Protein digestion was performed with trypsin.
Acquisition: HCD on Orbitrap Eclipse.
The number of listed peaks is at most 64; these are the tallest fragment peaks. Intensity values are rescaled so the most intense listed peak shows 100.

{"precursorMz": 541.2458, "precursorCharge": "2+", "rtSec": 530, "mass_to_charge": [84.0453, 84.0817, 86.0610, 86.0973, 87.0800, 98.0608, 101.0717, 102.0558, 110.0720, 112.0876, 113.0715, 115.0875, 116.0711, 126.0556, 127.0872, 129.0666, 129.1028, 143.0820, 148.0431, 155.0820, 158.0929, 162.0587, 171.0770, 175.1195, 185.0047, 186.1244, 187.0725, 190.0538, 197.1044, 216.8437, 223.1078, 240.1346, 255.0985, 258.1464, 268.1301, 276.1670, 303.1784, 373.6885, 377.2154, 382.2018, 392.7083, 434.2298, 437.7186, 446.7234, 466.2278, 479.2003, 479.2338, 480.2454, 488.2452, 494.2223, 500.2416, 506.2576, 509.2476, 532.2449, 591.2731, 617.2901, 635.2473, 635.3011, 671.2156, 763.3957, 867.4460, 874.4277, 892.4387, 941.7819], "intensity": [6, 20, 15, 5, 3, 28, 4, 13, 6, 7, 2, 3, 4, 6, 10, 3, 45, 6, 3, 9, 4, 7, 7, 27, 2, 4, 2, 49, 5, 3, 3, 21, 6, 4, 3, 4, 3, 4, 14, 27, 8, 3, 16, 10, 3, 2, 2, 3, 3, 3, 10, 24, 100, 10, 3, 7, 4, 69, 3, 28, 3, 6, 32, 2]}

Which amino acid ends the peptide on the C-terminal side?
R (arginine).

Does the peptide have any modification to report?
Yes. To report: acetylation on the N-terminus and oxidation on M1.

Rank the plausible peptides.
(+42.01)-M(+15.99)EKEETTR
Probability correct: 0.99

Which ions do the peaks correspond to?
175.1195 (y1); 276.1670 (y2); 377.2154 (y3); 506.2576 (y4); 635.3011 (y5); 763.3957 (y6); 382.2018 (y6 2+); 892.4387 (y7); 446.7234 (y7 2+); 190.0538 (b1); 158.0929 (y1-NH3); 488.2452 (y4-H2O); 617.2901 (y5-H2O); 373.6885 (y6-NH3 2+); 874.4277 (y7-H2O); 437.7186 (y7-H2O 2+); 255.0985 (b2-CH4SO); 162.0587 (a1); 509.2476 (precursor-CH4SO 2+); 532.2449 (precursor-H2O 2+); 240.1346 (internal EK-H2O); 258.1464 (internal EK); 84.0453 (imm E-H2O); 84.0817 (imm K-NH3); 102.0558 (imm E); 112.0876 (imm R-NH3)

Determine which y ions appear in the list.
y1, y2, y3, y4, y5, y6 and y7.

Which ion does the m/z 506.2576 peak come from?
That's y4 at m/z 506.2576, in other words the last 4 residues (ETTR), charge 1+.